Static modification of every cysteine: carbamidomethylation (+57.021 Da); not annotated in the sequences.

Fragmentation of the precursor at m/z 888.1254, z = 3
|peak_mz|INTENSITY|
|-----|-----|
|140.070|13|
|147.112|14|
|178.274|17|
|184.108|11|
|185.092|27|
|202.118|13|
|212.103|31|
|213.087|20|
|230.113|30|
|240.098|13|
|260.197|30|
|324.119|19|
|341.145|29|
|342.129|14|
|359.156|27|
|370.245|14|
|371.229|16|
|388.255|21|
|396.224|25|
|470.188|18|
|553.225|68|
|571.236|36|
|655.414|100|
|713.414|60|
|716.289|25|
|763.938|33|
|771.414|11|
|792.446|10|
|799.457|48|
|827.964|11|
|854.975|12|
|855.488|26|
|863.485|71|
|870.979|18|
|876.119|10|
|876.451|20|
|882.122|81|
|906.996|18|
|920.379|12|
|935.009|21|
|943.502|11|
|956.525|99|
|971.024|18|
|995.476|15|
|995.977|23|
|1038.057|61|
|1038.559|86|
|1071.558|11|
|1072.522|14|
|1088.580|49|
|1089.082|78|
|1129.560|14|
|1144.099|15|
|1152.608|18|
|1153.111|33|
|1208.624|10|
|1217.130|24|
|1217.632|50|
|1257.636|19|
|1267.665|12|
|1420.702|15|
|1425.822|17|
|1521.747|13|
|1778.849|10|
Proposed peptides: {"QTEQTYWQATPFRAVAEPGIQLK": "high, 99%"}
Calculated mass: 2661.3551 Da
Precursor mass error: -0.3 ppm
Intensity explained: 77%
Backbone bonds with an ion: 15 of 22
Fragment assignments: [(147.112, "y(1)+"), (260.197, "y(2)+"), (388.255, "y(3)+"), (655.414, "y(6)+"), (855.488, "y(8)+"), (1425.822, "y(13)+"), (713.414, "y(13)++"), (763.938, "y(14)++"), (799.457, "y(15)++"), (863.485, "y(16)++"), (956.525, "y(17)++"), (1038.057, "y(18)++"), (1088.580, "y(19)++"), (1152.608, "y(20)++"), (1217.130, "y(21)++"), (1267.665, "y(22)++"), (230.113, "b(2)+"), (359.156, "b(3)+"), (370.245, "y(3)-H2O+"), (371.229, "y(3)-NH3+"), (854.975, "y(16)-NH3++"), (1144.099, "y(20)-NH3++"), (1208.624, "y(21)-NH3++"), (212.103, "b(2)-H2O+"), (213.087, "b(2)-NH3+"), (341.145, "b(3)-H2O+"), (342.129, "b(3)-NH3+"), (470.188, "b(4)-NH3+"), (571.236, "b(5)-NH3+"), (920.379, "b(7)-NH3+"), (995.476, "b(17)-H2O++"), (1072.522, "b(19)-H2O++"), (202.118, "a(2)+"), (882.122, "prec-H2O+++"), (396.224, "internal PGIQ"), (995.977, "b(17)-H2O++ isotope"), (1038.559, "y(18)++ isotope"), (1089.082, "y(19)++ isotope"), (1153.111, "y(20)++ isotope"), (1217.632, "y(21)++ isotope")]

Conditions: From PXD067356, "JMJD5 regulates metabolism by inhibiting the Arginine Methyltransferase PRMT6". Organisms in this study: Homo sapiens and Mus musculus. The sample: genotype: JMJD5 wild type. Protein digestion was performed with trypsin. Recorded with HCD fragmentation (instrument: Orbitrap Fusion Lumos).